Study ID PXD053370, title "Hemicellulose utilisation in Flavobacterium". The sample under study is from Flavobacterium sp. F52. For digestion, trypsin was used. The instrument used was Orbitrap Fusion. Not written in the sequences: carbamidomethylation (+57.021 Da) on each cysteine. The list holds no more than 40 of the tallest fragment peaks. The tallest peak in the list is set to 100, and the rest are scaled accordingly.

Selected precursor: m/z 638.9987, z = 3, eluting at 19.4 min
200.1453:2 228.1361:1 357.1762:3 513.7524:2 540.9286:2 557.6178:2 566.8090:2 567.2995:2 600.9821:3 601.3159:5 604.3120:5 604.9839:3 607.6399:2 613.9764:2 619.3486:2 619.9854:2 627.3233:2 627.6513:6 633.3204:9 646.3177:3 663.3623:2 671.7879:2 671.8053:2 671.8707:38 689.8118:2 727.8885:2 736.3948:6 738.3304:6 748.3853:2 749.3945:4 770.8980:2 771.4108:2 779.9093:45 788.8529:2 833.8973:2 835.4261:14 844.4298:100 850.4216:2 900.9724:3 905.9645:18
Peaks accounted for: 619.3486 y5, 748.3853 y6 +E, 566.8090 y9^2 +RID, 671.8707 y11^2 +PI, 736.3948 y12^2 +E, 779.9093 y13^2 +S, 844.4298 y14^2 +E, 900.9724 y15^2 +I, 600.9821 y15^3, 228.1361 b2 +NI, 357.1762 b3 +E, 663.3623 y11-17^2, 727.8885 y12-17^2, 770.8980 y13-18^2, 835.4261 y14-18^2, 633.3204 p-17^3, 601.3159 y15^3 M+1
Rank 1: NIESEPIRIDETTNKR
ID confidence: confident
Mods: none
Formula: C79H135N25O30
Monoisotopic mass: 1913.9807 Da
Mass error: -3.3 ppm
Neutral mass: 1913.974 Da
Order taken from the database: P6-I7, R8-D10, T12-R16